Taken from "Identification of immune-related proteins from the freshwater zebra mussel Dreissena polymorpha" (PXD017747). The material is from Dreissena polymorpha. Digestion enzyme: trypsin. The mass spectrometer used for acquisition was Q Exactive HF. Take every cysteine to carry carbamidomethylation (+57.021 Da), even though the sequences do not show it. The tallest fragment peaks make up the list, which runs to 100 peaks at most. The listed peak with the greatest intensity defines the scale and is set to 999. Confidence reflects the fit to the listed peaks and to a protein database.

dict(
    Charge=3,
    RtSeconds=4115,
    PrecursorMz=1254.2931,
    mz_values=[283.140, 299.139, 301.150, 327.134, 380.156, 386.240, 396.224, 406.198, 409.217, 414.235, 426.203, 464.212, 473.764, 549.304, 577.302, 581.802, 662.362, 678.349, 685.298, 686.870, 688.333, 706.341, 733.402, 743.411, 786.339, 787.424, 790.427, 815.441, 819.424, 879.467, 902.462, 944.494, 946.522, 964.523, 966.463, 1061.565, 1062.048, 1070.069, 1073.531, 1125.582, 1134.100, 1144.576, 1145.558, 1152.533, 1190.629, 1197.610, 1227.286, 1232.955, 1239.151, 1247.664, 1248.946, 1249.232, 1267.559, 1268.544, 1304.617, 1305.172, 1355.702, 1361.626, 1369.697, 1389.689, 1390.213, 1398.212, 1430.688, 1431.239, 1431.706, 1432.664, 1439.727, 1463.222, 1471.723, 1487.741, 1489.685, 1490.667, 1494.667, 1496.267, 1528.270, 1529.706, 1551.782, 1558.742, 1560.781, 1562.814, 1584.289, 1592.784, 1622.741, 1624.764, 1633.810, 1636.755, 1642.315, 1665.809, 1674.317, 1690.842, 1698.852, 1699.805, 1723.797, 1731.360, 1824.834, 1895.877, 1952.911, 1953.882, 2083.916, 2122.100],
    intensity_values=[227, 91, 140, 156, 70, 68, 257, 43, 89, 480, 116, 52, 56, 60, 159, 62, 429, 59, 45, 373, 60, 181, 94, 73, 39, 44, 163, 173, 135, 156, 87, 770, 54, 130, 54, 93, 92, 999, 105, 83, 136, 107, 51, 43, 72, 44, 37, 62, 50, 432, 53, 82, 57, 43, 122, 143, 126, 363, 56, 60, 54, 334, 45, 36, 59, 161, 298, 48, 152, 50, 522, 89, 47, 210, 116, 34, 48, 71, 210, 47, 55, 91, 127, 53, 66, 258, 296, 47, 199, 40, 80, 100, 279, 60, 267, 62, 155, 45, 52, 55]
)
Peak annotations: 790.427 (y7) | 946.522 (y8) | 473.764 (y8^2) | 581.802 (y10^2) | 686.870 (y12^2) | 743.411 (y13^2) | 815.441 (y15^2) | 879.467 (y16^2) | 964.523 (y18^2) | 1070.069 (y20^2) | 1134.100 (y21^2) | 1190.629 (y22^2) | 1247.664 (y23^2) | 1305.172 (y24^2) | 1369.697 (y25^2) | 1398.212 (y26^2) | 1471.723 (y27^2) | 1528.270 (y28^2) | 1592.784 (y29^2) | 1674.317 (y30^2) | 301.150 (b3) | 414.235 (b4) | 577.302 (b5) | 706.341 (b6) | 819.424 (b7) | 966.463 (b8) | 1152.533 (b10) | 1267.559 (b11) | 1494.667 (b13) | 1622.741 (b14) | 1144.576 (y10-H2O) | 1145.558 (y10-NH3) | 1355.702 (y12-NH3) | 678.349 (y12-NH3^2) | 2122.100 (y20-NH3) | 1061.565 (y20-NH3^2) | 1125.582 (y21-NH3^2) | 1239.151 (y23-NH3^2) | 1389.689 (y26-NH3^2) | 1439.727 (y27-CH4SO^2) | 1463.222 (y27-NH3^2) | 1496.267 (y28-CH4SO^2) | 1560.781 (y29-CH4SO^2) | 1584.289 (y29-NH3^2) | 1642.315 (y30-CH4SO^2) | 1665.809 (y30-NH3^2) | 283.140 (b3-H2O) | 396.224 (b4-H2O) | 688.333 (b6-H2O) | 902.462 (b8-CH4SO) | 1430.688 (b13-CH4SO) | 1558.742 (b14-CH4SO) | 386.240 (a4) | 549.304 (a5) | 1232.955 (p-CH4SO^3) | 406.198 (internal IYE)
Peptide candidates:
  GDKIYELM[+15.9949]GEDNLQPNGIQGSLPLSERPALGNYR (almost certain)
Elemental formula: C162H258N46O55S; Calculated mass: 3759.8526 Da; Mass error: +1.3 ppm; Bonds covered: 20 of 33; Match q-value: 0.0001; Protein match: Uncharacterized protein (DPMN_108715, A0A9D4K9F4); Location: 208-241; Organism: Dreissena polymorpha; Neutral mass: 3759.857 Da; Residues whose order the peaks leave open: G1-K3, P15-N16, G17-I18, G20-S21, P23-L24, S25-E26, P28-R34
Probable second peptide in the scan: YYVMGATSFGAGCAEPNAPGVYAR, charge 2, m/z 1255.07; its peaks: 327.134 (b2) | 409.217 (y3) | 426.203 (b3) | 662.362 (y6) | 685.298 (b6) | 733.402 (y7) | 944.494 (y9) | 1073.531 (y10) | 1361.626 (y13) | 1432.664 (y14) | 1489.685 (y15) | 1636.755 (y16) | 1723.797 (y17) | 1824.834 (y18) | 1895.877 (y19)